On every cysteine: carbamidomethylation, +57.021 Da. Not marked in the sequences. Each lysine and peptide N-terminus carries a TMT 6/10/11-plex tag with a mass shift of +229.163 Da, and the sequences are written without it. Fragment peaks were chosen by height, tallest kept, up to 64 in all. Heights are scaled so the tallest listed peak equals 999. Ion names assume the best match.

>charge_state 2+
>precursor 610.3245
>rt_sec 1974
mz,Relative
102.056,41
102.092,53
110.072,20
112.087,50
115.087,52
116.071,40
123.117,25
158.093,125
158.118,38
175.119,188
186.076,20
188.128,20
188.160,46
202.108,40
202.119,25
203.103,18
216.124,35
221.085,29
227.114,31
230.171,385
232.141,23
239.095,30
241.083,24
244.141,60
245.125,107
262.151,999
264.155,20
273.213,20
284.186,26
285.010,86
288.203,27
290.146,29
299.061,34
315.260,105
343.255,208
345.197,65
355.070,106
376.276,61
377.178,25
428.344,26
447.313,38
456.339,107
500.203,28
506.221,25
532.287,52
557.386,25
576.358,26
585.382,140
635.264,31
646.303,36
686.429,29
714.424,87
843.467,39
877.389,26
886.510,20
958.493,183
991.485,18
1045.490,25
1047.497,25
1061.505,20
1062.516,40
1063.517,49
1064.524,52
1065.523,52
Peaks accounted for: 102.06 -> imm(E) | 112.09 -> imm(R-NH3) | 158.09 -> y1-NH3 | 175.12 -> y1 | 230.17 -> tag ion | 244.14 -> y2-H2O | 245.13 -> y2-NH3 | 262.15 -> y2 | 315.26 -> a1 | 343.26 -> b1 | 377.18 -> y3 | 428.34 -> a2 | 456.34 -> b2 | 506.22 -> y4 | 557.39 -> a3 | 585.38 -> b3 | 635.26 -> y5 | 686.43 -> a4 | 714.42 -> b4 | 843.47 -> b5 | 877.39 -> y7 | 958.49 -> b6
Possible peptides:
1) LLEEEDSR, 99%
Modifications: only the fixed ones; Formula: C48[13C]4H87N12[15N]O20; Precursor mass error: +4.1 ppm; Cleavages seen: 7 of 7; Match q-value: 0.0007; Source protein: Coiled-coil domain-containing protein 124 (Ccdc124, Q9D8X2); Taxon: Mus musculus; Order not fixed by the main ion series: none

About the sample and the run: Sample from Mus musculus. Experimental condition: strain: C57BL/6 background; material: tibialis anterior muscle; health: mixed: healthy and Duchenne muscular dystrophy models; multiplexed genotypes: wild type, mdx, mdx52 (3 mice each); fraction: IEF fraction 17. Digestion protease: trypsin. Fragmentation was carried out by HCD, with Q Exactive as the instrument.